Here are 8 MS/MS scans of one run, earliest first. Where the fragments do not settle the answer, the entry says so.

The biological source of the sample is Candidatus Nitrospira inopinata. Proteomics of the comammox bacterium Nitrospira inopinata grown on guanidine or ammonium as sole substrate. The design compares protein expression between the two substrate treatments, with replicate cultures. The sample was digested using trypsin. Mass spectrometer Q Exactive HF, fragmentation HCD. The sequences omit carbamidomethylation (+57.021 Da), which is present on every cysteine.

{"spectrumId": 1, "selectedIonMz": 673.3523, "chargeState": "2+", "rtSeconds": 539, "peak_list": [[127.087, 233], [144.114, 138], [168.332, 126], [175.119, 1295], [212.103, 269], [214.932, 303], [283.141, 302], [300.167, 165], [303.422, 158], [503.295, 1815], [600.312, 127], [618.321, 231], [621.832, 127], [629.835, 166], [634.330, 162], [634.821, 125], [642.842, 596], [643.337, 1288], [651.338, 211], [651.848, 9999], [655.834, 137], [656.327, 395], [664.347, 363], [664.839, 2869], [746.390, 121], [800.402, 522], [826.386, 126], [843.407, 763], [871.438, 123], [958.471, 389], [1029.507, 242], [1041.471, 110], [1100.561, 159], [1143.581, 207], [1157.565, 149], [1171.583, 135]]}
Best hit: (+43.01)-KGAASNRDGGTIR (prob. 0.30); or K(+43.01)GAASNRDGGTIR (prob. 0.05)
The fragments leave the site open.
Peaks accounted for under the best match: 664.839 [parent-NH3++] | 503.295 [y5] | 175.119 [y1] | 843.407 [b8] | 958.471 [y9-NH3] | 664.347 [parent-H2O++] | 283.141 [b3-NH3] | 212.103 [b2-NH3] | 1029.507 [y10-NH3] | 618.321 [y6] | 1143.581 [a12] | 300.167 [b3] | 1157.565 [y12-NH3] | 144.114 [a1] | 1171.583 [b12] | 600.312 [y6-H2O] | 826.386 [b8-NH3] | 871.438 [y8-NH3] | 1041.471 [b11-NH3]

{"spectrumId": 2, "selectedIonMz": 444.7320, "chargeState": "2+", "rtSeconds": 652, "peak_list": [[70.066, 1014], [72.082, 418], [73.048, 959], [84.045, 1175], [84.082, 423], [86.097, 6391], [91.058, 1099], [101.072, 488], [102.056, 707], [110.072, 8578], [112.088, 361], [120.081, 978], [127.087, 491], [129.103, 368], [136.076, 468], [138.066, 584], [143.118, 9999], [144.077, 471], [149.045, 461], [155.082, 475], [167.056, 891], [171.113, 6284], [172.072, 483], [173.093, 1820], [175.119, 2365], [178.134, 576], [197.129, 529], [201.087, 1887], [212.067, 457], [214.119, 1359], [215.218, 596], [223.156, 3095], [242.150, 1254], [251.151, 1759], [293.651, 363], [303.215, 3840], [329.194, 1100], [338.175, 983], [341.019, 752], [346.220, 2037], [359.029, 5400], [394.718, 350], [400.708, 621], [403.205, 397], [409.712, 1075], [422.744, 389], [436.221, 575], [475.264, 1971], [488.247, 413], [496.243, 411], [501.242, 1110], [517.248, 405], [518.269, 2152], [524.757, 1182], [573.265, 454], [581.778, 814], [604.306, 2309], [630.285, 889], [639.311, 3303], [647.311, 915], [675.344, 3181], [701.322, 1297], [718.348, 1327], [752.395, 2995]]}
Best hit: GLAEGDK(+43.01)R (prob. 0.90)
Peaks accounted for: 143.118 [a2] | 86.097 [imm. L/I] | 171.113 [b2] | 175.119 [y1] | 518.269 [y4] | 346.220 [y2] | 718.348 [y6] | 701.322 [y6-NH3] | 242.150 [b3] | 84.045 [imm. E-H2O] | 501.242 [y4-NH3] | 329.194 [y2-NH3] | 647.311 [y5] | 630.285 [y5-NH3] | 102.056 [imm. E] | 436.221 [parent-NH3++] | 112.088 [imm. R-NH3]

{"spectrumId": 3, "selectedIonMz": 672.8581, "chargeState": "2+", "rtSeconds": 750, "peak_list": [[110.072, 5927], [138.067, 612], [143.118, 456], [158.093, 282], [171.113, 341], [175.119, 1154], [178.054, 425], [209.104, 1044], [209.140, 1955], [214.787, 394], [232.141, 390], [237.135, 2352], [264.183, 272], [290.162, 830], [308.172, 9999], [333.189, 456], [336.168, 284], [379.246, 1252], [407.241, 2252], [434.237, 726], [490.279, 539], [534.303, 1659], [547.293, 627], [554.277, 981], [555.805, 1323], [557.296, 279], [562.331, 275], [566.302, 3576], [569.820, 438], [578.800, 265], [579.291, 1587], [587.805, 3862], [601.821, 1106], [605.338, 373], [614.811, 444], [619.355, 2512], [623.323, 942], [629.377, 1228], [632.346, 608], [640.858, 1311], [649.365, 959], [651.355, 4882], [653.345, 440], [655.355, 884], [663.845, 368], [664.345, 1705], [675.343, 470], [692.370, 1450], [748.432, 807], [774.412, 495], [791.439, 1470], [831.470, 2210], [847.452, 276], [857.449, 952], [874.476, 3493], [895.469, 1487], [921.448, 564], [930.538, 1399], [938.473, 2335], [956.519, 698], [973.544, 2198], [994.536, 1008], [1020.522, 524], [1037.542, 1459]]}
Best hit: VAHVM(+15.99)VSK(+43.01)TTGR (prob. 0.85)
Peaks accounted for: 308.172 [b3] | 110.072 [imm. H] | 587.805 [y10++] | 874.476 [y8-CH4SO] | 237.135 [internal HV] | 938.473 [y8] | 407.241 [b4] | 973.544 [y9-CH4SO] | 209.140 [internal HV-CO] | 664.345 [parent-NH3++] | 579.291 [y10-NH3++] | 791.439 [y7] | 1037.542 [y9] | 692.370 [y6] | 555.805 [y10-CH4SO++] | 640.858 [parent-CH4SO++] | 379.246 [a4] | 175.119 [y1] | 209.104 [internal AH] | 554.277 [b5] | 623.323 [y11++] | 290.162 [b3-H2O] | 434.237 [y4] | 921.448 [y8-NH3] | 490.279 [b5-CH4SO] | 1020.522 [y9-NH3] | 774.412 [y7-NH3] | 675.343 [y6-NH3] | 143.118 [a2] | 333.189 [y3] | 614.811 [y11-NH3++] | 653.345 [b6] | 232.141 [y2] | 605.338 [y5] | 663.845 [parent-H2O++] | 171.113 [b2] | 158.093 [y1-NH3] | 557.296 [b10++] | 578.800 [y10-H2O++]

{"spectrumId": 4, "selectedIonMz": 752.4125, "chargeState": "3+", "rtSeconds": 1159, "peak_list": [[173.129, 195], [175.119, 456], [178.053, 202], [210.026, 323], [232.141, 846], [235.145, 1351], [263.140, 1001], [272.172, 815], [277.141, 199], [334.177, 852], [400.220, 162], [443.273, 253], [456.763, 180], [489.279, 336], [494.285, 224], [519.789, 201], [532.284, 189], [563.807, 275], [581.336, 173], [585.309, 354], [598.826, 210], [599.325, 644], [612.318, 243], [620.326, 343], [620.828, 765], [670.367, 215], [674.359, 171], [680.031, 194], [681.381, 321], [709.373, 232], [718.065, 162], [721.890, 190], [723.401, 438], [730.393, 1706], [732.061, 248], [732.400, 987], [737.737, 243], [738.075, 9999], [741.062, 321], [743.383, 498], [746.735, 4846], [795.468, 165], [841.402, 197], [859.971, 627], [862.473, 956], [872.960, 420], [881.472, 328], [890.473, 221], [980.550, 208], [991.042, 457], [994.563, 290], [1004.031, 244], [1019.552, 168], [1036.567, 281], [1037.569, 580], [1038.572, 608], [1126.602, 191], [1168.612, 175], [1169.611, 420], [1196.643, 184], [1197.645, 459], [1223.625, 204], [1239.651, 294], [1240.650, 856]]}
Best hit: TVHRPAHLANLERLDK(+43.01)EGR (prob. 0.35)
Peaks accounted for: 746.735 [parent-NH3+++] | 862.473 [b15++] | 232.141 [y2] | 175.119 [y1] | 872.960 [y15-NH3++] | 881.472 [y15++] | 1004.031 [b17-NH3++] | 494.285 [b4] | 670.367 [b12++] | 173.129 [a2] | 532.284 [y4] | 456.763 [b8++] | 400.220 [b7++]

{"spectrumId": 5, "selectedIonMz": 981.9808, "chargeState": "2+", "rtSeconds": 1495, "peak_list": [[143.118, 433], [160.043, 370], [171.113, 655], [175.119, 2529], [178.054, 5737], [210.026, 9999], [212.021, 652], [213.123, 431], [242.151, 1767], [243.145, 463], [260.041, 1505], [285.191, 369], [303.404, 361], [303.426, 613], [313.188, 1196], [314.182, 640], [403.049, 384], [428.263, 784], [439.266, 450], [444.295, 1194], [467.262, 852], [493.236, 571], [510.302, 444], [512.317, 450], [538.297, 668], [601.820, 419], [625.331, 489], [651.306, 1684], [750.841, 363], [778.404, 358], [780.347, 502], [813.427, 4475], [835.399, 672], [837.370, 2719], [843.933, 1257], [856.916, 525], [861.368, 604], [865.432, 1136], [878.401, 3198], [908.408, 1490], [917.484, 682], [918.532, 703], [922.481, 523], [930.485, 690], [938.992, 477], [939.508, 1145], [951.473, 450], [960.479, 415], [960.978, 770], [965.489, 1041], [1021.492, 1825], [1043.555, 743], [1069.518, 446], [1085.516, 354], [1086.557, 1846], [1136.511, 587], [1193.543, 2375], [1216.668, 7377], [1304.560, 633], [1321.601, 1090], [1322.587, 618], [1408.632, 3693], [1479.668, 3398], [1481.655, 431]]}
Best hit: not identified

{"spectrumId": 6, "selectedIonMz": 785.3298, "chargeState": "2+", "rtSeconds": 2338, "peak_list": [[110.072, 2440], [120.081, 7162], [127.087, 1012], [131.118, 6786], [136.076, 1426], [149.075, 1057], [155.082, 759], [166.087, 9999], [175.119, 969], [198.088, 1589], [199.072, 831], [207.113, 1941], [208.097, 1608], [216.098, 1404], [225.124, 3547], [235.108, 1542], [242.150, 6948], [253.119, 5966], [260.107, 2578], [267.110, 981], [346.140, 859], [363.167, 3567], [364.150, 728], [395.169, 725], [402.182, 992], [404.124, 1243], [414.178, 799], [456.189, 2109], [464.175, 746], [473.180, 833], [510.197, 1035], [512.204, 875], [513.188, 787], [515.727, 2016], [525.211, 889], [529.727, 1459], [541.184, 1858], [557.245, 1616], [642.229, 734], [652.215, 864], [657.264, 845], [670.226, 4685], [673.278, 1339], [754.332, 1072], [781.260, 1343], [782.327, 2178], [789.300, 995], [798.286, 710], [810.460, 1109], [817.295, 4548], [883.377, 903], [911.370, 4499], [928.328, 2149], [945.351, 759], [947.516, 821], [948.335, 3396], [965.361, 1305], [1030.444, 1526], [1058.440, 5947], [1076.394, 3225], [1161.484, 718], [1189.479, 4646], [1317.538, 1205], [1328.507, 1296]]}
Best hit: LQCDQHEFMQSF (prob. 0.99)
Peaks accounted for: 166.087 [y1] | 120.081 [imm. F] | 242.150 [b2] | 253.119 [y2] | 1058.440 [b8] | 1189.479 [b9] | 911.370 [b7] | 363.167 [y3-H2O] | 225.124 [b2-NH3] | 260.107 [internal MQ] | 110.072 [imm. H] | 782.327 [b6] | 456.189 [b7++] | 541.184 [internal CDQH] | 198.088 [internal QS-H2O] | 235.108 [y2-H2O] | 1030.444 [a8] | 529.727 [b8++] | 216.098 [internal QS] | 1328.507 [y10] | 404.124 [internal QCD] | 1317.538 [b10] | 754.332 [a6] | 510.197 [internal DQHE] | 402.182 [b3] | 267.110 [internal HE] | 883.377 [a7] | 414.178 [internal HEF] | 364.150 [y3-NH3] | 395.169 [internal QHE] | 1161.484 [a9]

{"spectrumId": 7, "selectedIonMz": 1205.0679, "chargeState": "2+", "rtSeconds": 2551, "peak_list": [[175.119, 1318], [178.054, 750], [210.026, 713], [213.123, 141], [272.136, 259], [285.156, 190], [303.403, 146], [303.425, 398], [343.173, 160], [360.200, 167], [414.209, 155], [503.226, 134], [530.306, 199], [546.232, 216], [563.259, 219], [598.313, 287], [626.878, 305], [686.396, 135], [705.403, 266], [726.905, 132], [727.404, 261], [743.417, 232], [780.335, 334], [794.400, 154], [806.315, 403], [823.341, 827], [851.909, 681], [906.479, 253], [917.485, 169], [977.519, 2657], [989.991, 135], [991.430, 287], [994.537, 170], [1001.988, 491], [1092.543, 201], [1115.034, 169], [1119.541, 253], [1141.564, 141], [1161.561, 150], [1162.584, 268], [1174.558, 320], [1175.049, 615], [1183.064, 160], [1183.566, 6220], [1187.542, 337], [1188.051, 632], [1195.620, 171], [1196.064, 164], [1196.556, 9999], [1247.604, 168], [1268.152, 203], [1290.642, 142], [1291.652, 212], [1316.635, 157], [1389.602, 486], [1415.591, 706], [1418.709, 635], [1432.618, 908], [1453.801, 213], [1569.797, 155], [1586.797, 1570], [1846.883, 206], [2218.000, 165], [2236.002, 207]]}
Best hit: (+43.01)-SFERMEPAPTQDAYGGVVAANR (prob. 0.85)
Peaks accounted for: 1196.556 [parent-NH3++] | 977.519 [y10] | 1586.797 [y16] | 175.119 [y1] | 1432.618 [b12] | 823.341 [b6] | 1415.591 [b12-NH3] | 1418.709 [y14] | 1001.988 [y19++] | 806.315 [b6-NH3] | 991.430 [b8] | 272.136 [y2-NH3] | 906.479 [y9] | 743.417 [y8] | 563.259 [b4] | 546.232 [b4-NH3] | 1846.883 [y18] | 1092.543 [y11] | 530.306 [y5] | 360.200 [y3] | 2218.000 [b21-NH3] | 1196.064 [parent-H2O++] | 343.173 [y3-NH3] | 414.209 [y4-NH3] | 686.396 [y7]

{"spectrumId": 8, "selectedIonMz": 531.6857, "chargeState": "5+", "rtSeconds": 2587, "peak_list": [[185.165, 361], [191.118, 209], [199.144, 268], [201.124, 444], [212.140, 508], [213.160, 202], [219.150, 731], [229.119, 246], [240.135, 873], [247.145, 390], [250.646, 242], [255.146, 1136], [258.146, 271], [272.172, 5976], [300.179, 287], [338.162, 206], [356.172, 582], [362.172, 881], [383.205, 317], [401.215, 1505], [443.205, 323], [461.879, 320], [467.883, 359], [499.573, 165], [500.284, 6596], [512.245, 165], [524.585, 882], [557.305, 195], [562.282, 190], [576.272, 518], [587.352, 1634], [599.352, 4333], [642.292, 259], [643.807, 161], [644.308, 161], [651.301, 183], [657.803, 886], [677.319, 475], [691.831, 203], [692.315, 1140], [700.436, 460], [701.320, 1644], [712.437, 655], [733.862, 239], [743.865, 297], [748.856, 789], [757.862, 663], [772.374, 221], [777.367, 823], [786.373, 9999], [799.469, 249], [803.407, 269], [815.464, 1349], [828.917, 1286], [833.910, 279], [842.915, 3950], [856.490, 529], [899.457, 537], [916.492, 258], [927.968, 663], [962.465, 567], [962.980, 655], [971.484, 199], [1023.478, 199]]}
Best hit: AFHSHATRDQYSLGLLGSLVVEPR as its M+1 isotope (prob. 0.99)
Peaks accounted for: 786.373 [b14++] | 500.284 [y4] | 272.172 [y2] | 599.352 [y5] | 842.915 [b15++] | 701.320 [b12++] | 401.215 [y3] | 692.315 [b12-H2O++] | 255.146 [y2-NH3] | 657.803 [b11++] | 524.585 [b14+++] | 240.135 [internal SLG-H2O] | 777.367 [b14-H2O++] | 748.856 [b13-H2O++] | 757.862 [b13++] | 927.968 [b17++] | 712.437 [y6] | 356.172 [b3] | 899.457 [b16++] | 856.490 [y8] | 576.272 [b10++] | 201.124 [internal SL] | 185.165 [internal LV-CO] | 467.883 [b12+++] | 443.205 [b4] | 383.205 [y3-H2O] | 300.179 [y5++] | 833.910 [b15-H2O++] | 258.146 [internal SLG] | 199.144 [internal VV] | 799.469 [y7] | 229.119 [internal VE] | 250.646 [y4++] | 191.118 [a2] | 338.162 [b3-H2O] | 213.160 [internal LV] | 1023.478 [b9] | 971.484 [b18++] | 562.282 [b15+++] | 651.301 [b6] | 512.245 [b9++]